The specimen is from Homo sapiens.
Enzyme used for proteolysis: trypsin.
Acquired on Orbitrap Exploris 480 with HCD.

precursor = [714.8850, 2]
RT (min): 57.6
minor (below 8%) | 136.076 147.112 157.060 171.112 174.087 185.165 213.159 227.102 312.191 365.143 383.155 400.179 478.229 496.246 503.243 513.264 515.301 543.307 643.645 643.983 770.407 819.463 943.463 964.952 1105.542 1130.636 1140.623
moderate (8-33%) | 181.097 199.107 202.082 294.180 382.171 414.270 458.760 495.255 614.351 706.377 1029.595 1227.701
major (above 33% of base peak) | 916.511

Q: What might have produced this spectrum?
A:
1. NSPTLPIYEPGLK	confident, 99%

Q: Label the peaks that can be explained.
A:
136.076 imm. Y
147.112 y(1)
171.112 int(GL)
174.087 a(2)
181.097 int(PT-H2O)
199.107 int(PT)
202.082 b(2)
227.102 int(EP)
294.180 int(PTL-H2O)
312.191 int(PTL)
382.171 b(4)-H2O
383.155 b(4)-NH3
400.179 b(4)
414.270 y(4)
458.760 y(8)^2
495.255 b(5)-H2O
513.264 b(5)
515.301 y(9)^2
543.307 y(5)
614.351 y(11)^2
706.377 y(6)
819.463 y(7)
916.511 y(8)
1029.595 y(9)
1130.636 y(10)
1227.701 y(11)

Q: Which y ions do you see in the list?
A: y1, y4, y5, y6, y7, y8, y9, y10 and y11.